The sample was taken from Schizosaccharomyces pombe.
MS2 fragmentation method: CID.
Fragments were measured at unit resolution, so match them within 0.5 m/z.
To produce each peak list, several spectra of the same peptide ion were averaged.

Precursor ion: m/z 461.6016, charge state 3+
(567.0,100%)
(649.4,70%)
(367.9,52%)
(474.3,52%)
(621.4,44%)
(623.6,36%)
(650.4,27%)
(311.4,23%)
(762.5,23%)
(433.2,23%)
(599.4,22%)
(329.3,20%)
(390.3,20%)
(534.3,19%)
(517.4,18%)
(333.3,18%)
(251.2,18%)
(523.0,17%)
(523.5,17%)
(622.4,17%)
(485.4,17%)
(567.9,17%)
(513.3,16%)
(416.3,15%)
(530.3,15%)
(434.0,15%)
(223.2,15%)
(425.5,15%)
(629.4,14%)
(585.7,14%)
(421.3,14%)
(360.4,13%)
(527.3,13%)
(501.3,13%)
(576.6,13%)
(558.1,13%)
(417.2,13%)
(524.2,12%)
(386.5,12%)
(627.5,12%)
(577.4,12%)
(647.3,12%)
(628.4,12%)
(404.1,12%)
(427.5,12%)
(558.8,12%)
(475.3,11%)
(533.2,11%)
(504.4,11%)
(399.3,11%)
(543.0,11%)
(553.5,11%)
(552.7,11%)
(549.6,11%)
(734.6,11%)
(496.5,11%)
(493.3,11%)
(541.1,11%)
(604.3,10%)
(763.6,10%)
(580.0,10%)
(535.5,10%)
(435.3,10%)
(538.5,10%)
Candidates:
  HIVALDIFNGRK (99%)
Modified residues: none | Formula: C63H103N19O16 | Calculated mass: 1381.7830 Da | Matched intensity: 47% | Bonds covered: 9 of 11 | Residues whose order the peaks leave open: N9-G10, R11-K12
Peak identities:
y4 474.3
y5 +F 621.4
y6^2 +I 367.9
y7^2 +D 425.5
y9^2 +AL 517.4
y10^2 +V 567.0
y11^2 +I 623.6
b2 +HI 251.2
b4 +VA 421.3
b5 +L 534.3
b6 +D 649.4
b7 +I 762.5
b10^2 +FNG 541.1
a2 223.2
y4+i 475.3
y5+i 622.4
b6+i 650.4
b7+i 763.6